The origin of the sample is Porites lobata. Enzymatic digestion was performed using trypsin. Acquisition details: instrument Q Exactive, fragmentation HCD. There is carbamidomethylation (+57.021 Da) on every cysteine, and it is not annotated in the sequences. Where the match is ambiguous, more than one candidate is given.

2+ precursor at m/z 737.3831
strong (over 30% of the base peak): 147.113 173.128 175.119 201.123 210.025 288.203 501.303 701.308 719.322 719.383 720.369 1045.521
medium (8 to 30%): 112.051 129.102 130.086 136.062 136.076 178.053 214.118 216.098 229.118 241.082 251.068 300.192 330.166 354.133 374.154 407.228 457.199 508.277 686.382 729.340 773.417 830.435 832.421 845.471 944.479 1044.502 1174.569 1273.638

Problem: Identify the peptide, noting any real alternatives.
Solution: TVVETNGSGQPTGVK - 0.99

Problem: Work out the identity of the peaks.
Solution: 147.11 = y1 +K | 501.30 = y5 | 686.38 = y7 +GQ | 773.42 = y8 +S | 830.44 = y9 +G | 944.48 = y10 +N | 1045.52 = y11 +T | 1174.57 = y12 +E | 1273.64 = y13 +V | 201.12 = b2 +TV | 300.19 = b3 +V | 129.10 = y1-H2O | 130.09 = y1-NH3 | 173.13 = a2 | 216.10 = internal TN | 229.12 = internal VE | 330.17 = internal VET